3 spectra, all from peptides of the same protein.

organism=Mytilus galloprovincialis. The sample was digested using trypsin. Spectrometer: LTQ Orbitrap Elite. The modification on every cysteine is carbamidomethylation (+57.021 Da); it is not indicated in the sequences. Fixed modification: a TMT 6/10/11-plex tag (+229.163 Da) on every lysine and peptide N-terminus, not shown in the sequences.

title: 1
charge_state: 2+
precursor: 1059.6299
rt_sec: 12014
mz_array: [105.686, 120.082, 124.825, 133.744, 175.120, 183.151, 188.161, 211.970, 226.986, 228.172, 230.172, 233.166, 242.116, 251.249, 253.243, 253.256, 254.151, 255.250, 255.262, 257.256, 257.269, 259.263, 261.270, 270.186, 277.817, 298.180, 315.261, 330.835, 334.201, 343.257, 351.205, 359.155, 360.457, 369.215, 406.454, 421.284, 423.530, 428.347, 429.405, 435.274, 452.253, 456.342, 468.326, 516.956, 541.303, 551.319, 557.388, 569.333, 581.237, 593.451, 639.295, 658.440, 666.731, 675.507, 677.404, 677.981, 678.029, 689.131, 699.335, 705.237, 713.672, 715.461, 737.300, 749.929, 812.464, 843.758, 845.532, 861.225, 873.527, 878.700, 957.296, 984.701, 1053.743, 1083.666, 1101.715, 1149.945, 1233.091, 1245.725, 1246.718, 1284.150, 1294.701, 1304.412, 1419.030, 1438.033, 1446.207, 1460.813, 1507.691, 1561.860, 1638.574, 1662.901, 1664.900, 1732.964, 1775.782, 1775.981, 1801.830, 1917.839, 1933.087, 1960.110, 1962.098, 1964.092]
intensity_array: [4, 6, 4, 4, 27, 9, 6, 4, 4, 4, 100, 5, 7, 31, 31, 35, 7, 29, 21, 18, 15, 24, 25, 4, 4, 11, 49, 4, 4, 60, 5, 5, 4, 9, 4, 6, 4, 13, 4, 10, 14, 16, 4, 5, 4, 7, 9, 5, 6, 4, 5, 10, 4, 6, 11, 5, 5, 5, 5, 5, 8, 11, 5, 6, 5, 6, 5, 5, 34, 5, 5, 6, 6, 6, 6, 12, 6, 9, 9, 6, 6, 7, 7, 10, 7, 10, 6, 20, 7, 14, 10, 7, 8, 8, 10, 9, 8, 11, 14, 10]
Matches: {"LITTGSAPLSATVLEFLR": "99%"}
Annotated peaks: {"120.08": "F immonium", "175.12": "y1", "230.17": "cleaved tag", "298.18": "int PLS", "315.26": "a1", "343.26": "b1", "369.22": "int SAPL", "428.35": "a2", "435.27": "y3", "456.34": "b2", "557.39": "b3", "569.33": "int PLSATV", "658.44": "b4", "677.40": "y5", "715.46": "b5", "845.53": "a7", "873.53": "b7", "1083.67": "b9", "1245.73": "y11", "1246.72": "y11 13C", "1460.81": "y14", "1561.86": "y15", "1662.90": "y16", "1775.98": "y17"}

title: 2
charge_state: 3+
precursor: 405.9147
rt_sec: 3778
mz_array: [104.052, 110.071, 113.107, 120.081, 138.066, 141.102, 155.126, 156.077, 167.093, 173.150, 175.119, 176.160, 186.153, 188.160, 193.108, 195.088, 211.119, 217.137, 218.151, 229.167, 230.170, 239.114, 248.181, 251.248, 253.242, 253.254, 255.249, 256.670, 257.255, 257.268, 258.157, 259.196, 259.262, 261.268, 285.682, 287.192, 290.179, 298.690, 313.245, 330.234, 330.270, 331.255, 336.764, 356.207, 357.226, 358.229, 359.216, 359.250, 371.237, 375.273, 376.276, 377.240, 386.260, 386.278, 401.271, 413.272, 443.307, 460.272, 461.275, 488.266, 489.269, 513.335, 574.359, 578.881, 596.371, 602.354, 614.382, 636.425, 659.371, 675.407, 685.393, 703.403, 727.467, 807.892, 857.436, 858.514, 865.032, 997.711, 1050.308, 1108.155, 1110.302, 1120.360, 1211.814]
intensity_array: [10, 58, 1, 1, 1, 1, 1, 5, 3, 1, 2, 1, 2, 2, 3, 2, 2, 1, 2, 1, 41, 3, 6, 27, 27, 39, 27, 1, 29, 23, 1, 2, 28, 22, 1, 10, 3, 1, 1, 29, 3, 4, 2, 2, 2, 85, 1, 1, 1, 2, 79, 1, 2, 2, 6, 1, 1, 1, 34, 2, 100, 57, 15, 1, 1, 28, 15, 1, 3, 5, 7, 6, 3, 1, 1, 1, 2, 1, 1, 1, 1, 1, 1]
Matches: {"GAMLTHK": "99%"}
Annotated peaks: {"104.05": "M immonium", "110.07": "H immonium", "211.12": "int TH-CO", "230.17": "cleaved tag", "239.11": "int TH", "259.20": "a1", "287.19": "b1", "298.69": "y3-H2O++", "330.23": "a2", "358.23": "b2", "359.25": "y1-NH3", "376.28": "y1", "461.28": "a3", "489.27": "b3", "513.34": "y2", "574.36": "a4", "596.37": "y3-H2O", "602.35": "b4", "614.38": "y3", "675.41": "a5", "685.39": "b5-H2O", "703.40": "b5", "727.47": "y4", "858.51": "y5"}

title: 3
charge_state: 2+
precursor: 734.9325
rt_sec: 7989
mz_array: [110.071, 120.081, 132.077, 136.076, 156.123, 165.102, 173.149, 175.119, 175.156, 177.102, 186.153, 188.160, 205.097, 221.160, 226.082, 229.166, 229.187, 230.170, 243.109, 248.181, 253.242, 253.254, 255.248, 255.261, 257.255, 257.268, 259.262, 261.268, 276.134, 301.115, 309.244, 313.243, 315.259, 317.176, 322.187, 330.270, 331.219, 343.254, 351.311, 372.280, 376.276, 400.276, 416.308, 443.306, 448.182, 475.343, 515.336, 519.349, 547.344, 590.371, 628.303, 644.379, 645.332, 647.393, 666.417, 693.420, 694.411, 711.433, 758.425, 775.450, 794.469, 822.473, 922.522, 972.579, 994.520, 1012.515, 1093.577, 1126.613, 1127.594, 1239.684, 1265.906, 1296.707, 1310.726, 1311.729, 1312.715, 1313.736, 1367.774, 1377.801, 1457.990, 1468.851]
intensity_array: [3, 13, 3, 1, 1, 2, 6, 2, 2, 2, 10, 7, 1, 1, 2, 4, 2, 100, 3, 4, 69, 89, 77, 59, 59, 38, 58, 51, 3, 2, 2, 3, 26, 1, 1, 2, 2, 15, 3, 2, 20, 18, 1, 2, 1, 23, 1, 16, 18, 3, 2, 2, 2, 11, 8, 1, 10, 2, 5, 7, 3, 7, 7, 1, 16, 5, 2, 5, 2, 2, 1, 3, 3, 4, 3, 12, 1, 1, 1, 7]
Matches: {"IGFFQGDVK": "99%"}
Annotated peaks: {"120.08": "F immonium", "230.17": "cleaved tag", "301.12": "int QGD", "315.26": "a1", "343.25": "b1", "372.28": "a2", "376.28": "y1", "400.28": "b2", "448.18": "int FQGD", "475.34": "y2", "519.35": "a3", "547.34": "b3", "590.37": "y3", "647.39": "y4", "666.42": "a4", "694.41": "b4", "758.43": "y5-NH3", "775.45": "y5", "822.47": "b5", "922.52": "y6", "994.52": "b7", "1126.61": "y8", "1468.85": "precursor"}

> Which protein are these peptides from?
Long-chain-fatty-acid--CoA ligase (MGAL_10B018154, A0A8B6BMF4).

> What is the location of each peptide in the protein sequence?
GAMLTHK (268-274), IGFFQGDVK (325-333), LITTGSAPLSATVLEFLR (415-432).

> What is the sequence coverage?
Sequence coverage is 5% (34 of 625 residues).